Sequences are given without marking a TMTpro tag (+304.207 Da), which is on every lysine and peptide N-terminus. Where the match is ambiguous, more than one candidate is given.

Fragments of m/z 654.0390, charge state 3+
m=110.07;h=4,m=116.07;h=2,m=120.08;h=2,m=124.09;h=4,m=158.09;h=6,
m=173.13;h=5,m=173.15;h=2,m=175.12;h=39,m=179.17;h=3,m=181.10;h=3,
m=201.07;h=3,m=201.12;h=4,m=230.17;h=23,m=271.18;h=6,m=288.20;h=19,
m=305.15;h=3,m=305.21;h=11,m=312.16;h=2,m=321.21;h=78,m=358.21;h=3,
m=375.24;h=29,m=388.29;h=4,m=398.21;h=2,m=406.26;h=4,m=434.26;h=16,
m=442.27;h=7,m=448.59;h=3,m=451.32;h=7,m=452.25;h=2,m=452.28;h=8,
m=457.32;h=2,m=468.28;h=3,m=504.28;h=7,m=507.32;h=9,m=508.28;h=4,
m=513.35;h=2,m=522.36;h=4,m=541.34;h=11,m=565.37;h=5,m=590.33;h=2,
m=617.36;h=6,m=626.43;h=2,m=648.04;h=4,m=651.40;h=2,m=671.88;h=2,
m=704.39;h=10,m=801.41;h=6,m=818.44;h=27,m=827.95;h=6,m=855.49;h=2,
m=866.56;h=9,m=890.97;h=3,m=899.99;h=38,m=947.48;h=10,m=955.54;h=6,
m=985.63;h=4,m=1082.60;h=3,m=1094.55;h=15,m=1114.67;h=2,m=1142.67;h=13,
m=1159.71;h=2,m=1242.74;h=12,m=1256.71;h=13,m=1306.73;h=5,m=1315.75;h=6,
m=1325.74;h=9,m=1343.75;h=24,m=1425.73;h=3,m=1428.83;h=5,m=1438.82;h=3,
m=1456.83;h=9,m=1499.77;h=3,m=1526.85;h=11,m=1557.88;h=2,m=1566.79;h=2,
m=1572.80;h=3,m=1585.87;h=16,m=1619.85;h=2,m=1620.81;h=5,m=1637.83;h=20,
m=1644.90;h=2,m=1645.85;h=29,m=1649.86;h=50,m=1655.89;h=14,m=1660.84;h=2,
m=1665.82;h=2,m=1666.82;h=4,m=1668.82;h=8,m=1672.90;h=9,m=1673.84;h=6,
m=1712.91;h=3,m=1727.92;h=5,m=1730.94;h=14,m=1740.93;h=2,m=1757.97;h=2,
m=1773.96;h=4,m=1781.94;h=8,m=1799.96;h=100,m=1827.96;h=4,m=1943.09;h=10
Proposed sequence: EKFENSIESLR (99%)
Monoisotopic mass: 1959.0922 Da
Share of listed intensity explained: 39%
Cleavages seen: 10 of 10
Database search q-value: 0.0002
From protein: Serine beta-lactamase-like protein LACTB, mitochondrial (Lactb, Q9EP89)
Location: 300-310
Protein's organism: Mus musculus
Order not fixed by the main ion series: none
Matched peaks:
y1 175.12
y3 375.24
y7 818.44
b6 1343.75
y2 288.20
b8 1585.87
b1 434.26
y9 1094.55
b5 1256.71
b4 1142.67
y10 1526.85
tag ion 305.21
y6 704.39
y8 947.48
b6-H2O 1325.74
b3^2 507.32
b9 1672.90
b7 1456.83
b2 866.56
y4 504.28
b9-H2O^2 827.95
y5 617.36
y1-NH3 158.09
a6 1315.75
y2-NH3 271.18
y7-NH3 801.41
a7 1428.83
precursor-H2O^3 648.04
a3 985.63
a1 406.26
y3-NH3 358.21
b7-H2O 1438.82
a9 1644.90
a4 1114.67
a8 1557.88
F immonium 120.08

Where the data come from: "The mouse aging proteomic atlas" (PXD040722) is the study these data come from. Organism of origin: Mus musculus. Experimental condition: strain: C57BL/6J; genotype: wild type; mixed in run: ages 6, 15, 24 and 30 months. The enzyme used for digestion was trypsin. The experiment used Orbitrap Fusion Lumos as its mass spectrometer.